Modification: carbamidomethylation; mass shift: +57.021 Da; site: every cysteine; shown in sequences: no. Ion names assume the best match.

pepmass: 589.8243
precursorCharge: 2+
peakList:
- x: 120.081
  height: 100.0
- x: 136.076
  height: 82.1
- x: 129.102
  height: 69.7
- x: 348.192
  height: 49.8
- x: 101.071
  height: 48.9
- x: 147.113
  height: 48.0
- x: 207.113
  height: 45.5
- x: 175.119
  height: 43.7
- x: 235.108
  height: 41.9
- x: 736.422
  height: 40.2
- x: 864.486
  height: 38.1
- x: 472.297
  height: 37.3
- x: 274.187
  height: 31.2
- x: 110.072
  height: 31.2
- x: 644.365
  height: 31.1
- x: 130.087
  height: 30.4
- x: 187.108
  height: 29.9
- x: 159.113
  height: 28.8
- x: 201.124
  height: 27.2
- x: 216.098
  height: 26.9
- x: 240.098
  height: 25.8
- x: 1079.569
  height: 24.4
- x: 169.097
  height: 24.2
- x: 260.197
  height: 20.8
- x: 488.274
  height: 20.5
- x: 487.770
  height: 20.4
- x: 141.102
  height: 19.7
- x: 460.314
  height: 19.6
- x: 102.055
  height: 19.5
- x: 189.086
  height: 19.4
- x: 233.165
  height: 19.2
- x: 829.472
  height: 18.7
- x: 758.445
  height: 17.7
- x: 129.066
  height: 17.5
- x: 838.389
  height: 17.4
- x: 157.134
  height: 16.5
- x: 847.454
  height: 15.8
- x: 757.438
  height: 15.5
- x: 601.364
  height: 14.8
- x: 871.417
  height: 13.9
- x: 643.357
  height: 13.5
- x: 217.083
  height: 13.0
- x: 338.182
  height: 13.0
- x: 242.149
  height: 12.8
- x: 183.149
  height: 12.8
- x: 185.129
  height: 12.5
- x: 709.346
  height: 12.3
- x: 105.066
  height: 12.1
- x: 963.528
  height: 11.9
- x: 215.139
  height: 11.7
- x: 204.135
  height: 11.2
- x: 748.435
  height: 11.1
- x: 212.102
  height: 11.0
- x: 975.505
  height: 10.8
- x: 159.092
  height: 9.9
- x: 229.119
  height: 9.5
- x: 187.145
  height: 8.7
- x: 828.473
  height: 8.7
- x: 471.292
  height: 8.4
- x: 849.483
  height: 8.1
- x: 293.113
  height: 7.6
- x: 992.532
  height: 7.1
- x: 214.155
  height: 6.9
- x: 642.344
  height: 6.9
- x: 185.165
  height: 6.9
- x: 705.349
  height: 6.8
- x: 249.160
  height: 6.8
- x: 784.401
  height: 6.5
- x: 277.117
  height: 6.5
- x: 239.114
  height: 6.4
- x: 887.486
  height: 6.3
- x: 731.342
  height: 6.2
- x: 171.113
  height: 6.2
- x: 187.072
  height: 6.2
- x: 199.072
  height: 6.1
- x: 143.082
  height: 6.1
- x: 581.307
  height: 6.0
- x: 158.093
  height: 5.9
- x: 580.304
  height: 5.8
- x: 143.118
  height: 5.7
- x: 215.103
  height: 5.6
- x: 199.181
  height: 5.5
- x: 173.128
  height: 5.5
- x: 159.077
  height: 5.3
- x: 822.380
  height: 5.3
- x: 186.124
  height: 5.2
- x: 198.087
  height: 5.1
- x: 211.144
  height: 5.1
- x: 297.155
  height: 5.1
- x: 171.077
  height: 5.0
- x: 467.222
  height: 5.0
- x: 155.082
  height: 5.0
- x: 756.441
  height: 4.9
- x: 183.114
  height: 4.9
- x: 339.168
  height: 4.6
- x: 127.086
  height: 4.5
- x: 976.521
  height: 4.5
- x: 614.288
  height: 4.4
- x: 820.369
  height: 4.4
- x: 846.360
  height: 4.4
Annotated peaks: 101.071 -> Imm-Q, 102.055 -> Imm-E, 120.081 -> Imm-F, 129.102 -> y1-H2O, 130.087 -> y1-NH3, 147.113 -> y1, 159.113 -> a2, 169.097 -> b2-H2O, 187.108 -> b2, 260.197 -> y2, 297.155 -> b3-H2O, 460.314 -> y4, 487.770 -> y8-H2O²⁺, 488.274 -> y8-H2O²⁺+i, 581.307 -> precursor-NH3²⁺, 736.422 -> y6, 847.454 -> y7-NH3, 864.486 -> y7, 975.505 -> y8-NH3, 992.532 -> y8, 1079.569 -> y9
Likeliest peptide: VSQQFESILK (99%)
Mods: none
Molecular formula: C53H87N13O17
Calculated monoisotopic mass: 1177.6343 Da
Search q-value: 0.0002
From protein: Intraflagellar transport protein 56 homolog (PIFTC3, Q57ZL2)
Position in protein: 543-552
Observed mass: 1177.634 Da
Order taken from the database: F5-E6, S7-I8

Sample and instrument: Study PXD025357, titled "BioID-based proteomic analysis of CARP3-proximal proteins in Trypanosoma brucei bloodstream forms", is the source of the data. Organism of origin: Trypanosoma brucei. Sample details: material: cells; time: bloodstream form. The proteins were cleaved with trypsin. MS instrument: Q Exactive. The peak lists were processed by MaxQuant, which moves fragments of known charge to their 1+ m/z.